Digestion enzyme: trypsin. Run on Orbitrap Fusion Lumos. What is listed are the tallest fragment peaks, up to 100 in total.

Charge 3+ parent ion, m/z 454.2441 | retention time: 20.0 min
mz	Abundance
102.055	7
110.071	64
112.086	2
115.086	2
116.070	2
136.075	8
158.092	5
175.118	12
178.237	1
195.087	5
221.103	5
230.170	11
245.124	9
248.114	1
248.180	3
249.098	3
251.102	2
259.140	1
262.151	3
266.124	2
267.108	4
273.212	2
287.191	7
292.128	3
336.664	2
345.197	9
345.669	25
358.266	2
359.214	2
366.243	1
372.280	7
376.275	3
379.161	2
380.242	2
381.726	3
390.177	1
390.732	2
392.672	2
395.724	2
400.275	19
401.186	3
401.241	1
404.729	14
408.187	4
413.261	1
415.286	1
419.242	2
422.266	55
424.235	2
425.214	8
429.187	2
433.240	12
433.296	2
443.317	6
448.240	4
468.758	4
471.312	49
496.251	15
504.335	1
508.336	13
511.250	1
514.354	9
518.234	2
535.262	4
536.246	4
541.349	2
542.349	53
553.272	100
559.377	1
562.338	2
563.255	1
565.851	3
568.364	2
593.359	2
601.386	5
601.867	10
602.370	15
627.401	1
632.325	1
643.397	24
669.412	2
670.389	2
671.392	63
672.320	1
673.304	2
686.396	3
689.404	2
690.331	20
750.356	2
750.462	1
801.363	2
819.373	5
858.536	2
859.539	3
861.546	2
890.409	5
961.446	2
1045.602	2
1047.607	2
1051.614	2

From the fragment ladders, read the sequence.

The precursor ion at m/z 454.2441 carries charge 3+, so its neutral mass is 1359.710 Da.

y series, C-terminal residue first, counted from water plus a proton (19.018):
y1 175.118: +156.100 = R
y2 262.151: +87.033 = S
y3 425.214: +163.063 = Y
y4 496.251: +71.037 = A
y5 553.272: +57.021 = G
y6 690.331: +137.059 = H
y7 819.373: +129.042 = E
y8 890.409: +71.036 = A
y9 961.446: +71.037 = A
From the last y ion up to MH+: 399.27 = a gap (could be A + V, or G + L/I, after taking off the terminal +229.16, in either order)

b ladder, starting at 1.007 for a proton, read from the N-terminus:
b1 287.191: +286.184 = G with the terminal +229.16
b2 400.275: +113.084 = L/I
b3 471.312: +71.037 = A
b4 542.349: +71.037 = A
b5 671.392: +129.043 = E

The peptide [TMT6plex]-GLAAEHGAYSR is the match, with a theoretical mass of 1359.710 Da. The masses do not tell L from I, so that choice is not read from the ladders.

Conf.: almost certain
Ions assigned:
* 102.055 = imm E
* 110.071 = imm H
* 112.086 = imm R-NH3
* 136.075 = imm Y
* 158.092 = y1-NH3
* 175.118 = y1
* 195.087 = internal HG
* 230.170 = tag ion
* 245.124 = y2-NH3
* 249.098 = internal EH-H2O
* 251.102 = internal YS
* 262.151 = y2
* 266.124 = internal HGA
* 267.108 = internal EH
* 287.191 = b1
* 292.128 = internal GAY
* 336.664 = y6-H2O++
* 345.669 = y6++
* 372.280 = a2
* 379.161 = internal GAYS
* 395.724 = b6-H2O++
* 400.275 = b2
* 401.186 = y7-H2O++
* 404.729 = b6++
* 408.187 = y3-NH3
* 424.235 = b7-H2O++
* 425.214 = y3
* 429.187 = internal HGAY
* 433.240 = b7++
* 443.317 = a3
* 448.240 = parent-H2O+++
* 468.758 = b8++
* 471.312 = b3
* 496.251 = y4
* 514.354 = a4
* 535.262 = y5-H2O
* 536.246 = y5-NH3
* 542.349 = b4
* 553.272 = y5
* 643.397 = a5
* 671.392 = b5
* 672.320 = y6-H2O
* 673.304 = y6-NH3
* 690.331 = y6
* 801.363 = y7-H2O
* 819.373 = y7
* 890.409 = y8
* 961.446 = y9